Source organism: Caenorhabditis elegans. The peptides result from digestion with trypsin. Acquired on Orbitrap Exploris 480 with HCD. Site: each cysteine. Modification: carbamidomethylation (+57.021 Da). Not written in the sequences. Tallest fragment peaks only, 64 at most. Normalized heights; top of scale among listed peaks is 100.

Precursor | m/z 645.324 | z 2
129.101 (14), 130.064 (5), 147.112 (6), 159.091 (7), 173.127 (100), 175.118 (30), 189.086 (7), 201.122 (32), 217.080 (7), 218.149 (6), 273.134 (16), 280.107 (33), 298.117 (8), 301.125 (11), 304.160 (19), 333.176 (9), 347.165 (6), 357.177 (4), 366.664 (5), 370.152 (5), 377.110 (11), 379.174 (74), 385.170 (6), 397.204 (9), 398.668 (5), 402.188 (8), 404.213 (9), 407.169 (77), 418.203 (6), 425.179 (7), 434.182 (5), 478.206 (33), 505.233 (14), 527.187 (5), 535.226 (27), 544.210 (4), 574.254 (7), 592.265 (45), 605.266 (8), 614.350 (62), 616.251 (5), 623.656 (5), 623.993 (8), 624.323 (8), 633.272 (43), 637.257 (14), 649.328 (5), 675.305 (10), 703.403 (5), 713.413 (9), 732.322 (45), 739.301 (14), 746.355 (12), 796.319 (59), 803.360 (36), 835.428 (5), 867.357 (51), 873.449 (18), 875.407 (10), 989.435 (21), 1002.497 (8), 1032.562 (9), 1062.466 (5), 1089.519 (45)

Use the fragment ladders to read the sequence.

Precursor m/z 645.324 at 2+ works out to 1288.633 Da neutral mass.

y series, read from the C-terminus, beginning at water plus a proton (19.018):
y1 147.112: +128.094 = K
y2 218.149: +71.037 = A
y3 333.176: +115.027 = D
y4 404.213: +71.037 = A
y6 614.350: +210.137 = possibly L/I + P (order not shown)
y7 713.413: +99.063 = V
y8 873.449: +160.036 = C(+57.02)
y9 1002.497: +129.048 = E
y10 1089.519: +87.022 = S
What is left from the last y ion to MH+: 200.12 = possibly L/I + S, or T + V (order not shown)

Putting the steps together: (200.12 Da)SECV(210.137 Da)ADAK. This is not a full sequence.

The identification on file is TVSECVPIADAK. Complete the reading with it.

The gap of 200.12 is TV, calculated 200.116.
The gap of 210.137 is PI, calculated 210.137.
The whole peptide comes to 1288.633 Da, against 1288.633 measured.

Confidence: 99%
Fragment matches:
173.127  a2
614.350  y6
1089.519  y10
201.122  b2
873.449  y8
129.101  y1-H2O
377.110  int SEC
713.413  y7
404.213  y4
333.176  y3
397.204  int PIAD
1002.497  y9
218.149  y2
147.112  y1